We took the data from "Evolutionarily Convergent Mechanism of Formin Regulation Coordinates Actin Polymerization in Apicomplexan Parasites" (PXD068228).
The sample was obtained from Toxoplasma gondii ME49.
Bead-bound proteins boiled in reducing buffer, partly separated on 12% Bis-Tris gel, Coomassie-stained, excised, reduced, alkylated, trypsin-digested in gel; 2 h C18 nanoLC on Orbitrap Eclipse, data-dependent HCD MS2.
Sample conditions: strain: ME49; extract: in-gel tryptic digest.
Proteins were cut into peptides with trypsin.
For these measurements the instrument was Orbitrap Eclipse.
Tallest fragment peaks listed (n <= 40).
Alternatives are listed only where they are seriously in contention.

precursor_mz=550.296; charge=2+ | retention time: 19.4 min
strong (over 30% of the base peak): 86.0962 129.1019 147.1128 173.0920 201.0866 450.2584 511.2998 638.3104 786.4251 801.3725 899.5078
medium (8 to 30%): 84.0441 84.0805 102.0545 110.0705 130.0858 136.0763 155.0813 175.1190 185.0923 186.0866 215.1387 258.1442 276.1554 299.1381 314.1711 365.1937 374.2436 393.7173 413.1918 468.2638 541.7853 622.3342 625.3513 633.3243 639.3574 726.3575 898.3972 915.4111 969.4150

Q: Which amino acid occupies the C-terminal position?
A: Lysine, K.

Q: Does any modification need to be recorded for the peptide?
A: No reportable modification.

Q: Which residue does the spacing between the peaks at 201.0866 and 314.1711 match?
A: Observed 113.0845, residue mass 113.0841, matched to leucine or isoleucine (L/I).

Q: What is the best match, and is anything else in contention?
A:
1. AEIFQHVQK (prob. 0.99)

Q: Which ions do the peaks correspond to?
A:
m/z 84.0441: imm E-H2O
m/z 84.0805: imm K-NH3
m/z 86.0962: imm L/I
m/z 102.0545: imm E
m/z 110.0705: imm H
m/z 129.1019: y1-H2O
m/z 130.0858: y1-NH3
m/z 147.1128: y1
m/z 173.0920: a2
m/z 201.0866: b2
m/z 258.1442: y2-NH3
m/z 314.1711: b3
m/z 365.1937: internal QHV
m/z 374.2436: y3
m/z 393.7173: y6 2+
m/z 413.1918: internal FQH
m/z 450.2584: y7 2+
m/z 511.2998: y4
m/z 541.7853: precursor-NH3 2+
m/z 622.3342: y5-NH3
m/z 639.3574: y5
m/z 726.3575: b6
m/z 786.4251: y6
m/z 899.5078: y7

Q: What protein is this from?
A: Transmembrane protein (TGME49_266090, A0A125YZ44), residues 111 to 119.

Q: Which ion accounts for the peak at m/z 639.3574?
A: At m/z 639.3574: y5, corresponding to the last 5 residues (QHVQK), charge 1+.

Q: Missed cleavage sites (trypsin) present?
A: The peptide contains none.